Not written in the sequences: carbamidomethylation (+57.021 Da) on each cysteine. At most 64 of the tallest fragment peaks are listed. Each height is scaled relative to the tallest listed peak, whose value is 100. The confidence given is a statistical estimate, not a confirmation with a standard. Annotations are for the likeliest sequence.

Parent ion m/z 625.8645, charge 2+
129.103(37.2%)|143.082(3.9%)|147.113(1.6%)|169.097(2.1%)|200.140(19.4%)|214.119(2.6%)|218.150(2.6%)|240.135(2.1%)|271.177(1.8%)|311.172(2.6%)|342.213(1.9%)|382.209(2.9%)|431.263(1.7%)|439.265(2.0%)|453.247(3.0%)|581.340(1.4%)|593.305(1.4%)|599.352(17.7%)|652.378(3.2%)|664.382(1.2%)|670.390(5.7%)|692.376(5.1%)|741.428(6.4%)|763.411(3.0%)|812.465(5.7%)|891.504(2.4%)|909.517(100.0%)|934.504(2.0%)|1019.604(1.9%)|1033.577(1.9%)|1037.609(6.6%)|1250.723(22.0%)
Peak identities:
mz,ion
129.103,y1-H2O
143.082,b2
147.113,y1
169.097,int PA
200.140,y2-H2O
214.119,b3
218.150,y2
240.135,int PAA
271.177,int AAK
311.172,int PAAA
342.213,b4
382.209,int PAGGV
431.263,y5
439.265,b5
453.247,int PAGGVA
581.340,b7
599.352,y7
652.378,b8
670.390,y8
741.428,y9
812.465,y10
909.517,y11
934.504,b12
1033.577,b13
1037.609,y12
1250.723,p
Sequence: AAAKPAAAPAGGVAK, probability 99%
Modifications: none
Formula: C55H95N17O16
Precursor mass error: +0.1 ppm
Explained intensity: 95%
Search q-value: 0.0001
Observed mass: 1249.714 Da
Residues whose order the peaks leave open: P9-A10

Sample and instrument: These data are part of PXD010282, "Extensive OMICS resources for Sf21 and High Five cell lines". Species listed for the study: Spodoptera frugiperda and Trichoplusia ni. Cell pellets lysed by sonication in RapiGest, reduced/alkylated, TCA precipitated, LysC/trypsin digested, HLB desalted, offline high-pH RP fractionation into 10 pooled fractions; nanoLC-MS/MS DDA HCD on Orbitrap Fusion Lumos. Experimental condition: strain: High Five; material: cells; extract: tryptic peptides, high pH reversed-phase prefractionated; method: MaxQuant Andromeda peak list, HCD FTMS. Proteolysis: trypsin. Note that fragments of known charge are reported as if singly charged.